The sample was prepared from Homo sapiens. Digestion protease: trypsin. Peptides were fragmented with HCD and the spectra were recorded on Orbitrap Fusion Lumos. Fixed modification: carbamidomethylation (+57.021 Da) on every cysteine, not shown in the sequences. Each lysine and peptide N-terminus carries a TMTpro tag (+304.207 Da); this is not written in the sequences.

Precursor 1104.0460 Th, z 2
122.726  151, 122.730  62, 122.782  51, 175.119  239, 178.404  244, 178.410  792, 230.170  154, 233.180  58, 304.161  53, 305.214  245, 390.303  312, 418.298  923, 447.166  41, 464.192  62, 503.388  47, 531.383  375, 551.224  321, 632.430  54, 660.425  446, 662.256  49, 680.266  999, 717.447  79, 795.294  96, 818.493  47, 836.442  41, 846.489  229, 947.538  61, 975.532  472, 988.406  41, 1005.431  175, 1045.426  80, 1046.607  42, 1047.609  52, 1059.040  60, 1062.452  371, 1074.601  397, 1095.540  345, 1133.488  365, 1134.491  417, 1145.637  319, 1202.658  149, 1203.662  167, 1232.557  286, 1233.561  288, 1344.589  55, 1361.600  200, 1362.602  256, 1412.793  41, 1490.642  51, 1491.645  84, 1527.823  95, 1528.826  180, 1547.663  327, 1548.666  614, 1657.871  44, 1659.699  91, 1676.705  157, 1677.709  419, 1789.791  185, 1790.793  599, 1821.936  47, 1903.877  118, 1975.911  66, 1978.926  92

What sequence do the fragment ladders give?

At charge 2+, a precursor m/z of 1104.0460 gives a neutral mass of 2206.077 Da.

Take water plus a proton (19.018) as the start and read the y series from the C-terminus:
y1 175.119: +156.101 = R
y2 304.161: +129.042 = E
y3 464.192: +160.031 = C(+57.02)
y4 551.224: +87.032 = S
y5 680.266: +129.042 = E
y6 795.294: +115.028 = D
y8 1005.431: +210.137 = a gap, perhaps L/I + P
y9 1062.452: +57.021 = G
y10 1133.488: +71.036 = A
y11 1232.557: +99.069 = V
y12 1361.600: +129.043 = E
y13 1490.642: +129.042 = E
y14 1547.663: +57.021 = G
y15 1676.705: +129.042 = E
y16 1789.791: +113.086 = L/I
Whole peptide (MH+) minus the last y ion: 417.29 = L/I with the terminal +304.21

b series from the N-terminal end, starting value H+ (1.007):
b1 418.298: +417.291 = L/I with the terminal +304.21
b2 531.383: +113.085 = L/I
b3 660.425: +129.042 = E
b4 717.447: +57.022 = G
b5 846.489: +129.042 = E
b6 975.532: +129.043 = E
b7 1074.601: +99.069 = V
b8 1145.637: +71.036 = A
b9 1202.658: +57.021 = G
b11 1412.793: +210.135 = a gap, perhaps L/I + P
b12 1527.823: +115.030 = D

Partial sequence: LLEGEEVAG[210.135]DESCER. Read L as L or I.

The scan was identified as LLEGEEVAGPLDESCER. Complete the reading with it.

Gap 210.135 -> PL (210.137)
Peptide mass: 2206.075 Da (calculated).

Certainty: 99%
Fragment matches:
  175.119 y1
  304.161 y2
  464.192 y3
  551.224 y4
  680.266 y5
  795.294 y6
  1005.431 y8
  1062.452 y9
  1133.488 y10
  1232.557 y11
  1361.600 y12
  1490.642 y13
  1547.663 y14
  1676.705 y15
  1789.791 y16
  418.298 b1
  531.383 b2
  660.425 b3
  717.447 b4
  846.489 b5
  975.532 b6
  1074.601 b7
  1145.637 b8
  1202.658 b9
  1412.793 b11
  1527.823 b12
  447.166 y3-NH3
  662.256 y5-H2O
  988.406 y8-NH3
  1045.426 y9-NH3
  390.303 a1
  503.388 a2
  632.430 a3
  818.493 a5
  947.538 a6
  1046.607 a7
  1095.540 prec-NH3^2+
  305.214 whole tag
  1047.609 a7 isotope
  1134.491 y10 isotope
  1203.662 b9 isotope
  1233.561 y11 isotope
  1362.602 y12 isotope
  1491.645 y13 isotope